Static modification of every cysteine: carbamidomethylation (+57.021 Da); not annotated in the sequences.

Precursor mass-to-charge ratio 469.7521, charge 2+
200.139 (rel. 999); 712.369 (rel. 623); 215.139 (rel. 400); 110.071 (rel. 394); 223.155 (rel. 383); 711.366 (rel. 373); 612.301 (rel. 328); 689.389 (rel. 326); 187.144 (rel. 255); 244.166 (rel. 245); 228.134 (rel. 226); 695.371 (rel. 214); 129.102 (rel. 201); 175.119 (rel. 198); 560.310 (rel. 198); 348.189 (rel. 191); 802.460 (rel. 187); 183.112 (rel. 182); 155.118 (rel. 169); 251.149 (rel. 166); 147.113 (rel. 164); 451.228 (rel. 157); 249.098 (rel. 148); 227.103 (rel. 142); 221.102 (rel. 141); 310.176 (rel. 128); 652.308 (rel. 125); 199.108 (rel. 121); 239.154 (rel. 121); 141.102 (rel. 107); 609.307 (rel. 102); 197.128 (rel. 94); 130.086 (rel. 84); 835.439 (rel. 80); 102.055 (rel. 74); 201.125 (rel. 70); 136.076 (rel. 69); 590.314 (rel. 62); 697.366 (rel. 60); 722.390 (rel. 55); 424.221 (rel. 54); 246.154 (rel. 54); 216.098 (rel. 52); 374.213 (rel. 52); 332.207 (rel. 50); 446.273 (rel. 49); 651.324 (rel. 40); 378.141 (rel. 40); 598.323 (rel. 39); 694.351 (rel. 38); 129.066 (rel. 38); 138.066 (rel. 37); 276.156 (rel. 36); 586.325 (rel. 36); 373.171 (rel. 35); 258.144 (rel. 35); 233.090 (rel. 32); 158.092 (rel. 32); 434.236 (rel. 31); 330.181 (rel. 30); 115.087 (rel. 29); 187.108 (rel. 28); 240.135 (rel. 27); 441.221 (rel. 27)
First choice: NIVSTNYK, 98%
Modified residues: none | Monoisotopic mass: 937.4869 Da | Share of listed intensity explained: 28% | Cleavages seen: 5 of 7 | Measured neutral mass: 937.490 Da
Fragment annotation:
- 200.14: a2
- 711.37: y6
- 612.30: y5
- 228.13: b2
- 129.10: y1-H2O
- 147.11: y1
- 310.18: y2
- 130.09: y1-NH3
- 136.08: immonium Y
- 424.22: y3

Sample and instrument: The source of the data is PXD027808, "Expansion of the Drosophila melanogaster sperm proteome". Organism: Drosophila melanogaster. Conditions of this sample: strain: w1118; material: sperm from seminal vesicles; time: 7 days old; medium: cornmeal medium. Digest: trypsin. The mass spectrometer was Q Exactive.